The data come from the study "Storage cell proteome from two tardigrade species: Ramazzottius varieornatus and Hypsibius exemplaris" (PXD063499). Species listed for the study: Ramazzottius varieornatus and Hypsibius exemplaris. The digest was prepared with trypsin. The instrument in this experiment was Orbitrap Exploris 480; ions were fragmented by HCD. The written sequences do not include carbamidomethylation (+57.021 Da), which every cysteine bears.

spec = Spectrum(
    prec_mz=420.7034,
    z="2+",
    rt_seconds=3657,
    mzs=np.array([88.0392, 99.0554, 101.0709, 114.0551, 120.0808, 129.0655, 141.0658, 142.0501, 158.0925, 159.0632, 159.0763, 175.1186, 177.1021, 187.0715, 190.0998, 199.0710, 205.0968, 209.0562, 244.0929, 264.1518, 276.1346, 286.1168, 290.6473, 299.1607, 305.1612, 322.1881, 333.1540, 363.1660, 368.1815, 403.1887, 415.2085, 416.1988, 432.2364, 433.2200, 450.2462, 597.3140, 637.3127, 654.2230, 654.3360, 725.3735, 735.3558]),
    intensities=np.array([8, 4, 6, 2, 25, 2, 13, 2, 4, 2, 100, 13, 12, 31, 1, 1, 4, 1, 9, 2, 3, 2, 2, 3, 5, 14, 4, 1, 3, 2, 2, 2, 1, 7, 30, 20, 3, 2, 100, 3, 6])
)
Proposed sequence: DAGFQFR (prob. 99%)
PTMs: none | Intensity explained: 90% | Bond coverage: 6 of 6 | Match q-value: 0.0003 | Protein: Uncharacterized protein (RvY_01002-1, A0A1D1UES0) | Order not shown by the fragments: none
Fragment matches: 654.3360 (y5), 159.0763 (a2), 187.0715 (b2), 450.2462 (y3), 120.0808 (imm F), 597.3140 (y4), 322.1881 (y2), 175.1186 (y1), 177.1021 (internal GF-CO), 244.0929 (b3), 88.0392 (a1), 433.2200 (y3-NH3), 101.0709 (imm Q), 305.1612 (y2-NH3), 333.1540 (internal GFQ), 158.0925 (y1-NH3), 205.0968 (internal GF), 637.3127 (y5-NH3), 299.1607 (y4^2), 725.3735 (y6), 276.1346 (internal FQ), 129.0655 (internal AG), 290.6473 (y4-NH3^2), 432.2364 (y3-H2O)